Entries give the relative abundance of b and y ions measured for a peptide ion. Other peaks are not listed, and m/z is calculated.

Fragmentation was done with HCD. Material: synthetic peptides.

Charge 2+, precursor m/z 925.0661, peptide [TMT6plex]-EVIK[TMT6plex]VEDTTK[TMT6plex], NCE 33
359.213=0.26 [b1] 376.276=0.25 [y1] 458.281=0.24 [b2]
477.323=0.14 [y2] 571.365=0.23 [b3] 578.371=1.00 [y3]
636.384=0.30 [b7(2+)] 639.887=0.16 [y7(2+)] 693.398=0.21 [y4]
696.429=0.13 [y8(2+)] 737.432=0.05 [b9(2+)] 745.963=0.41 [y9(2+)]
822.441=0.22 [y5] 921.509=0.27 [y6] 928.623=0.32 [b4]
1027.692=0.15 [b5] 1156.734=0.13 [b6] 1271.761=0.54 [b7]
1278.767=0.16 [y7] 1391.851=0.11 [y8] 1490.919=0.07 [y9]

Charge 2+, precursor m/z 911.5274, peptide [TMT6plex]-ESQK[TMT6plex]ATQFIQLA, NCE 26
331.198=0.06 [y3] 359.213=0.05 [b1] 446.245=0.02 [b2]
552.327=0.03 [b6(2+)] 574.303=0.01 [b3] 591.350=0.02 [y5]
616.356=0.15 [b7(2+)] 689.890=0.33 [b8(2+)] 732.425=0.06 [y11(2+)]
746.432=0.56 [b9(2+)] 810.461=1.00 [b10(2+)] 867.004=0.66 [b11(2+)]
891.493=0.01 [y8] 931.561=0.03 [b4] 1002.598=0.03 [b5]
1231.705=0.03 [b7] 1378.773=0.02 [b8] 1491.857=0.02 [b9]

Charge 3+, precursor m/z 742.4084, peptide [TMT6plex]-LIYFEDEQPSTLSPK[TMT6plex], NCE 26
237.168=0.04 [y2(2+)] 280.684=0.01 [y3(2+)] 343.254=0.05 [b1]
376.276=0.15 [y1] 456.338=0.13 [b2] 473.328=1.00 [y2]
479.792=0.46 [y7(2+)] 543.821=0.02 [y8(2+)] 560.361=0.77 [y3]
619.402=0.21 [b3] 673.445=0.25 [y4] 766.470=0.21 [b4]
774.492=0.14 [y5] 861.524=0.09 [y6] 895.513=0.30 [b5]
958.577=0.47 [y7] 1010.540=0.27 [b6] 1139.582=0.22 [b7]
1267.641=0.83 [b8] 1451.726=0.02 [b10]

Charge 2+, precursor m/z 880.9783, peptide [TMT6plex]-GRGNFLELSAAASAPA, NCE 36
187.108=0.95 [y2] 258.145=0.53 [y3] 558.822=0.11 [b8(2+)]
602.338=0.29 [b9(2+)] 637.856=0.99 [b10(2+)] 673.375=1.00 [b11(2+)]
708.893=0.67 [b12(2+)] 752.409=0.47 [b13(2+)] 787.928=0.07 [b14(2+)]
836.454=0.03 [b15(2+)] 1003.552=0.09 [b7] 1116.636=0.03 [b8]
1274.705=0.05 [b10] 1345.743=0.06 [b11] 1416.780=0.04 [b12]
1503.812=0.13 [b13] 1574.849=0.04 [b14]

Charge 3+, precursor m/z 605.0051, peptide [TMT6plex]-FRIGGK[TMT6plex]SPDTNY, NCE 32
182.081=0.33 [y1] 267.173=0.22 [b2(2+)] 296.124=0.22 [y2]
559.366=0.11 [b6(2+)] 602.882=0.22 [b7(2+)] 609.251=0.11 [y5]
708.922=1.00 [b9(2+)] 759.446=0.22 [b10(2+)] 816.467=0.67 [b11(2+)]

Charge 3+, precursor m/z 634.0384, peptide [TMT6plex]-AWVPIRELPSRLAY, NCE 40
182.081=0.22 [y1] 253.118=0.10 [y2] 301.207=0.47 [b1]
353.698=0.03 [y6(2+)] 476.800=0.13 [b6(2+)] 487.287=0.82 [b2]
541.321=0.18 [b7(2+)] 586.355=1.00 [b3] 597.863=0.25 [b8(2+)]
609.354=0.07 [y10(2+)] 657.880=0.08 [y11(2+)] 689.906=0.16 [b10(2+)]
706.388=0.43 [y6] 796.492=0.07 [b5] 800.454=0.10 [y13(2+)]
819.472=0.21 [y7] 948.515=0.18 [y8]

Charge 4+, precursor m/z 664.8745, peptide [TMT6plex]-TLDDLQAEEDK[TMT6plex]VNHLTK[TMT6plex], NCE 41
331.218=0.05 [b1] 364.237=0.02 [y4(2+)] 376.276=0.14 [y1]
444.302=0.07 [b2] 477.323=0.44 [y2] 559.329=0.17 [b3]
581.333=0.01 [y11(3+)] 590.407=0.21 [y3] 649.421=0.05 [y7(2+)]
674.356=1.00 [b4] 706.935=0.02 [y8(2+)] 727.466=0.08 [y4]
771.456=0.04 [y9(2+)] 787.440=0.24 [b5] 835.978=0.04 [y10(2+)]
841.509=0.06 [y5] 858.956=0.06 [b11(2+)] 871.496=0.08 [y11(2+)]
908.491=0.04 [b12(2+)] 915.498=0.12 [b6] 935.525=0.02 [y12(2+)]
940.578=0.02 [y6] 965.512=0.08 [b13(2+)] 1115.578=0.02 [b8]
1244.621=0.02 [b9] 1359.648=0.04 [b10]